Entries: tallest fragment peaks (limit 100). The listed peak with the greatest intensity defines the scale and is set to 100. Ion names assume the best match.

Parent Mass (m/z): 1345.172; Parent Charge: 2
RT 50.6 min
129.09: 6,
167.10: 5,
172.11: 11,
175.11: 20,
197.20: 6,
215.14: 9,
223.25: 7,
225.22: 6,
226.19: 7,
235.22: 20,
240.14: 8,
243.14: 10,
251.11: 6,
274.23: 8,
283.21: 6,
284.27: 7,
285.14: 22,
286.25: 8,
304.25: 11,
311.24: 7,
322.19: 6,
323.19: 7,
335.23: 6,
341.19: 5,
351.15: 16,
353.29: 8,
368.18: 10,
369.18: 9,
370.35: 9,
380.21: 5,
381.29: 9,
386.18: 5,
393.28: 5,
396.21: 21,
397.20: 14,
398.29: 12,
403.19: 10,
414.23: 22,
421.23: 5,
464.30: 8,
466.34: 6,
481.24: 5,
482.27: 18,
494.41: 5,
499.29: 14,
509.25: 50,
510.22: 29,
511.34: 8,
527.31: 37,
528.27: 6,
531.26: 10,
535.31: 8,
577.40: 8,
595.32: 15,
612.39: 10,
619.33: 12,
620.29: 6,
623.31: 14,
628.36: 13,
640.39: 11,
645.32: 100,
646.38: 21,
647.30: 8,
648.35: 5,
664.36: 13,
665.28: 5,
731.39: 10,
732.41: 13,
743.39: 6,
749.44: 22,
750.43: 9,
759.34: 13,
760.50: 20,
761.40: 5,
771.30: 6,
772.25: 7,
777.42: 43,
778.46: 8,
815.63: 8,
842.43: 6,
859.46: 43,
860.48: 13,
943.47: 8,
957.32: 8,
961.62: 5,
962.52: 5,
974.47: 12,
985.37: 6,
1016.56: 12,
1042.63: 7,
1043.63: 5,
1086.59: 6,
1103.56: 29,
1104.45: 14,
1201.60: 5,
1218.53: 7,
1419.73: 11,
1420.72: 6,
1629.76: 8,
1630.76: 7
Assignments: y(1) (175.11), a(2) (215.14), b(2)-H2O (225.22), b(2) (243.14), y(2) (304.25), b(4)-H2O (396.21), y(3) (403.19), b(4) (414.23), a(5) (499.29), b(5)-H2O (509.25), b(5) (527.31), b(5)+i (528.27), y(4) (531.26), a(6) (612.39), b(6)-NH3 (623.31), y(5)-NH3 (628.36), b(6) (640.39), y(5) (645.32), y(5)+i (646.38), y(6)-NH3 (743.39), a(7) (749.44), b(7)-H2O (759.34), y(6) or b(7)-NH3 (760.50), b(7) (777.42), b(7)+i (778.46), y(14)^2 (815.63), y(7)-NH3 (842.43), y(7) (859.46), y(7)+i (860.48), b(9)-H2O (943.47), b(9) (961.62), y(8) (974.47), y(18)-H2O^2 (1016.56), b(10)-H2O (1042.63), y(9)-NH3 (1086.59), y(9) (1103.56), y(9)+i (1104.45), y(10)-NH3 (1201.60), y(10) (1218.53), y(12) (1419.73), y(12)+i (1420.72), y(14) (1629.76), y(14)+i (1630.76)
Sequences that fit:
1. EIGNLLHPSVPISNDEDVDNKVER (near certain, 99%)
Calculated mass: 2688.3355 Da
Intensity explained: 59%
Bond coverage: 17 of 23
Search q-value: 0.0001
Protein: Serine--tRNA ligase, cytoplasmic (SARS1, P49591)
Protein positions: 134-157
Taxon: Homo sapiens
Observed mass: 2688.329 Da
Residues whose order the peaks leave open: E1-I2, G3-N4, P8-S9, P11-I12, S13-N14, V18-D19

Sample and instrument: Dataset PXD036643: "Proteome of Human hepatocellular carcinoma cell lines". The biological material was derived from Homo sapiens. Recorded for this sample: run type: fraction series; strain: HCCLM3; material: cultured cells; health: hepatocellular carcinoma; medium: DMEM with 10% fetal bovine serum; extract: whole-cell lysate tryptic peptides, high-pH reversed-phase fractionated; fraction: 3. Peptides were produced with trypsin as the protease. Precursors were fragmented using HCD; instrument: Q Exactive HF. Low-resolution MS/MS; allow 0.5 m/z on fragment masses.